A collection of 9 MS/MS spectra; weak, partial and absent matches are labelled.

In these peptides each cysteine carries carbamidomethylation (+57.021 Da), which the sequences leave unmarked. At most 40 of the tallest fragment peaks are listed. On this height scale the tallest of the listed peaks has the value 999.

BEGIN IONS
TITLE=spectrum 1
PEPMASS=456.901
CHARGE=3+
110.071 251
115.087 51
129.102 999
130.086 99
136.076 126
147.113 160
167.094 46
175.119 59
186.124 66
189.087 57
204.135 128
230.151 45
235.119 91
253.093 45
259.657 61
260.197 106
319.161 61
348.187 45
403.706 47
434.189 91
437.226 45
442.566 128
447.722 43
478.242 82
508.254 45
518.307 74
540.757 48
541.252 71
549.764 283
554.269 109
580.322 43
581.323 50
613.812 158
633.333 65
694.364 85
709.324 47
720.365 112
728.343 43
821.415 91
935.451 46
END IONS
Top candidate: (ac)-VKYNTSDSQRK picked at isotope +1
Probability: 99%
Alternative assignments: nothing close
Share of listed intensity explained: 56%
Bonds covered: 8 of 10
Order not shown by the fragments: S8-R10
Matched peaks: y(1)-H2O at 129.102, y(9)(2+) at 549.764, y(1) at 147.113, y(10)(2+) at 613.812, Imm-Y at 136.076, y(6) at 720.365, y(1)-NH3 at 130.086, y(7) at 821.415, y(4) at 518.307, y(9)-NH3(2+) at 541.252, y(5) at 633.333, y(4)(2+) at 259.657, y(9)-H2O(2+) at 540.757, y(8) at 935.451

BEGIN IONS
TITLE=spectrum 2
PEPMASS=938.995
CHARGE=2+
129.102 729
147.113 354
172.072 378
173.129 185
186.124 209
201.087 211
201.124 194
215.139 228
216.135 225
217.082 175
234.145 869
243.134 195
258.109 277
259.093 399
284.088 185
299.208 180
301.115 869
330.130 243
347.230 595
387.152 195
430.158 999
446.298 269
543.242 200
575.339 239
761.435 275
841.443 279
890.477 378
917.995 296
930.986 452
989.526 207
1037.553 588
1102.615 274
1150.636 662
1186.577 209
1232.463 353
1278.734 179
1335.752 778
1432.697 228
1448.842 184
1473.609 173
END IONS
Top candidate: (ac)-GAEELGKLFESVEVLSK
Probability: 99%
Alternative assignments: nothing close
Share of listed intensity explained: 61%
Bonds covered: 12 of 16
Order not shown by the fragments: G1-E4, S11-V12
Matched peaks: y(2) at 234.145, y(12) at 1335.752, y(1)-H2O at 129.102, y(10) at 1150.636, y(3) at 347.230, y(9) at 1037.553, internal-EE at 259.093, y(8) at 890.477, y(1) at 147.113, y(7) at 761.435, y(4) at 446.298, internal-AEE at 330.130, y(5) at 575.339, internal-EL-CO at 215.139, y(2)-H2O at 216.135, internal-AE at 201.087, internal-GK at 186.124, internal-EL at 243.134, internal-LS at 201.124, internal-LS-CO at 173.129, y(13) at 1448.842, internal-LGK at 299.208, y(11) at 1278.734, internal-ES at 217.082

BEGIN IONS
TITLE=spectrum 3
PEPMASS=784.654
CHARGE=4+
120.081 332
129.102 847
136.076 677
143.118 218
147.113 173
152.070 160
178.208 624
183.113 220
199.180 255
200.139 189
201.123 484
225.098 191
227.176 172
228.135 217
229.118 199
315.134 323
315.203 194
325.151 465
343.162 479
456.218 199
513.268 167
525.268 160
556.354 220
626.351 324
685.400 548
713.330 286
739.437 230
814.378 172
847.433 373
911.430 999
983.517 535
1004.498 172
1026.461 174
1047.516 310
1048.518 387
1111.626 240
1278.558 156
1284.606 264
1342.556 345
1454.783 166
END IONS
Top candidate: unassigned

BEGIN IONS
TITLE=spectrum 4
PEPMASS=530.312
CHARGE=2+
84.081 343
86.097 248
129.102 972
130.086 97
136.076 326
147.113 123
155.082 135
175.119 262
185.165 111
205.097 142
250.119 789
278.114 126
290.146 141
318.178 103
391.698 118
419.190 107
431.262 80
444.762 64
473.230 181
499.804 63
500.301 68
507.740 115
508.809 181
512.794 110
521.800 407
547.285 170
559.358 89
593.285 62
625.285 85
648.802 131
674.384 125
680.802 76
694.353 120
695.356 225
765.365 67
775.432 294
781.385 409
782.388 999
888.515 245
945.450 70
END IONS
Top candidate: no confident match

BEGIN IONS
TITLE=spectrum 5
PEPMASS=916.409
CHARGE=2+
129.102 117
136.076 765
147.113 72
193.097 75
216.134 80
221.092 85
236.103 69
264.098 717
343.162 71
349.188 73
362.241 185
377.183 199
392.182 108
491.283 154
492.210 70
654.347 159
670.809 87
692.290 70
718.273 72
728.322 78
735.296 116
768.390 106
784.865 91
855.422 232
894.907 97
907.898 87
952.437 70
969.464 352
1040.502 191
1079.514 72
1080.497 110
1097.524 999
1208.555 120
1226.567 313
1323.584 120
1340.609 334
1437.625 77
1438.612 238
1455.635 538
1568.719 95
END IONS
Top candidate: (ac)-GYLDNEGANSNYESKK picked at isotope +1
Probability: 99%
Alternative assignments: nothing close
Share of listed intensity explained: 77%
Bonds covered: 13 of 15
Order not shown by the fragments: G1-Y2, S14-K15
Matched peaks: y(10) at 1097.524, Imm-Y at 136.076, y(13) at 1455.635, y(8) at 969.464, y(12) at 1340.609, y(11) at 1226.567, y(13)-NH3 at 1438.612, y(7) at 855.422, y(9) at 1040.502, y(3) at 362.241, y(5) at 654.347, y(4) at 491.283, y(12)-NH3 at 1323.584, y(11)-H2O at 1208.555, y(1)-H2O at 129.102, y(10)-NH3 at 1080.497, internal-YLD at 392.182, y(6) at 768.390, y(14) at 1568.719, y(14)(2+) at 784.865, y(12)(2+) at 670.809, internal-SK at 216.134, y(13)(2+) at 728.322, y(13)-H2O at 1437.625, y(10)-H2O at 1079.514, y(1) at 147.113, internal-LDN at 343.162, y(8)-NH3 at 952.437

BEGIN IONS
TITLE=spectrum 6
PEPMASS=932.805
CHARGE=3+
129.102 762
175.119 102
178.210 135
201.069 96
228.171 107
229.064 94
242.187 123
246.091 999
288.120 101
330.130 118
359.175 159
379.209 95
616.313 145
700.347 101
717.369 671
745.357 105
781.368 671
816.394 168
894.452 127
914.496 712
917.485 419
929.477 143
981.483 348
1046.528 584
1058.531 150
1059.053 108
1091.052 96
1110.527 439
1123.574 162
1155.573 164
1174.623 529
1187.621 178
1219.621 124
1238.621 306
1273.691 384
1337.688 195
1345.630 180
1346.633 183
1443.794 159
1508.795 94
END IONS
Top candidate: MNIKEEAIETEGIVKESLPNTM(ox)FR picked at isotope +1
Probability: 99%
Alternative assignments: nothing close
Share of listed intensity explained: 73%
Bonds covered: 14 of 23
Order not shown by the fragments: M1-N2, K4-E5, E9-G12, P19-F23
Matched peaks: b(2) at 246.091, y(6) at 781.368, a(6) at 717.369, y(9)-CH4SO at 1046.528, y(10)-CH4SO at 1174.623, y(9) at 1110.527, y(8)-CH4SO at 917.485, y(11)-CH4SO at 1273.691, y(8) at 981.483, y(10) at 1238.621, y(11) at 1337.688, b(12) M+1 at 1346.633, b(12) at 1345.630, b(7) at 816.394, b(21)-NH3(2+) at 1155.573, y(13)-CH4SO at 1443.794, b(3) at 359.175, b(5) at 616.313, b(8) at 929.477, y(7) at 894.452, internal-IK at 242.187, internal-EEA at 330.130, internal-VK at 228.171, b(6) at 745.357, y(1) at 175.119, internal-TEG at 288.120, b(2)-NH3 at 229.064

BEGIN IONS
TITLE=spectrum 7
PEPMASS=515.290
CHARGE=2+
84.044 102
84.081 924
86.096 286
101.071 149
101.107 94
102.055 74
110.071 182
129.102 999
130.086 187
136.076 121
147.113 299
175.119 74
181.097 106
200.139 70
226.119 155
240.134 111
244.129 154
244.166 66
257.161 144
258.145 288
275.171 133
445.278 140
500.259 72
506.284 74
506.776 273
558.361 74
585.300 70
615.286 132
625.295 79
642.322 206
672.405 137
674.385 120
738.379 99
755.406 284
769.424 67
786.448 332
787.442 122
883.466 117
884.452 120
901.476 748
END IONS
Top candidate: KN(deam)NNLGIQK
Probability: 80%
Alternative assignments: KNN(deam)NLGIQK, 15%
Matched peaks under the best match: y(1)-H2O at 129.102, Imm-K-NH3 at 84.081, y(8) at 901.476, y(7) at 786.448, y(1) at 147.113, y(2)-NH3 at 258.145, Imm-L/I at 86.096, b(7) at 755.406, precursor-NH3(2+) at 506.776, b(6) at 642.322, y(1)-NH3 at 130.086, b(2)-H2O at 226.119, b(2) at 244.129, Imm-Q at 101.071, y(2)-H2O at 257.161, y(4) at 445.278, y(6) at 672.405, y(2) at 275.171, y(7) M+1 at 787.442, y(8)-NH3 at 884.452, b(8) at 883.466, Imm-Q-NH3 at 84.044, b(7)-NH3 at 738.379, a(1) at 101.107, b(6)-NH3 at 625.295, y(5) at 558.361, precursor-H2O(2+) at 506.284, b(5) at 585.300, y(7)-NH3 at 769.424

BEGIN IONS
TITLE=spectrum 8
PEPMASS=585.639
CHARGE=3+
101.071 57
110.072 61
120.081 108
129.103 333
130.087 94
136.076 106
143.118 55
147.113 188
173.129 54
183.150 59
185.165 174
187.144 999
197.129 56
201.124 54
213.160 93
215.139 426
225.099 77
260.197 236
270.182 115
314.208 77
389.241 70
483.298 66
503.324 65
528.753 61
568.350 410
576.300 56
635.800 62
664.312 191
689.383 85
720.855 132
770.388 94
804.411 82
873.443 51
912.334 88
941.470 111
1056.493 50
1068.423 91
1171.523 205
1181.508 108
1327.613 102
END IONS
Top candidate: TIVLGVN(deam)DHDINSDLK picked at isotope +1
Probability: 99%
Alternative assignments: nothing close
Share of listed intensity explained: 73%
Bonds covered: 12 of 15
Order not shown by the fragments: T1-I2, N12-D14
Matched peaks: a(2) at 187.144, b(2) at 215.139, y(1)-H2O at 129.103, y(2) at 260.197, y(10) at 1171.523, y(12)(2+) at 664.312, y(1) at 147.113, internal-IV-CO at 185.165, y(13)(2+) at 720.855, internal-VLG at 270.182, y(8) at 941.470, y(12) at 1327.613, y(1)-NH3 at 130.087, y(14)(2+) at 770.388, internal-IV at 213.160, y(6) at 689.383, y(7) at 804.411, b(3) at 314.208, y(11)(2+) at 635.800, Imm-H at 110.072, y(9)(2+) at 528.753, y(5) at 576.300, b(2)-H2O at 197.129, y(9) at 1056.493

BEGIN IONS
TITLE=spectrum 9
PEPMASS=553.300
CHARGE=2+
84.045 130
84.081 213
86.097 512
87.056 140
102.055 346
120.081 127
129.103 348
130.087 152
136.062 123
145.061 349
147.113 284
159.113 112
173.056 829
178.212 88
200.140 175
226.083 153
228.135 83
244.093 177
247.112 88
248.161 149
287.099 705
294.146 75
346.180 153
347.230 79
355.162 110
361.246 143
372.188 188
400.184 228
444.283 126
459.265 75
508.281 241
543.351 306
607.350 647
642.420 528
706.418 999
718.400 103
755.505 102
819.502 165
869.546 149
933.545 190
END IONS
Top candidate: (ac)-EN(deam)IVVM(ox)LTK
Probability: 80%
Alternative assignments: (ac)-ENIVVM(ox)LTK picked at isotope +1, 10%
Matched peaks under the best match: y(6) at 706.418, y(5) at 607.350, y(6)-CH4SO at 642.420, Imm-L/I at 86.097, y(1)-H2O at 129.103, Imm-E at 102.055, y(5)-CH4SO at 543.351, y(1) at 147.113, y(4) at 508.281, Imm-K-NH3 at 84.081, y(7) at 819.502, internal-VVM(ox) at 346.180, y(1)-NH3 at 130.087, y(2) at 248.161, y(3) at 361.246, Imm-E-H2O at 84.045, y(4)-CH4SO at 444.283, y(7)-CH4SO at 755.505, internal-IVVM(ox) at 459.265

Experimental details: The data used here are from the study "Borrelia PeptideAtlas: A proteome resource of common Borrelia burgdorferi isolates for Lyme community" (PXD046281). Species sampled: Borreliella burgdorferi.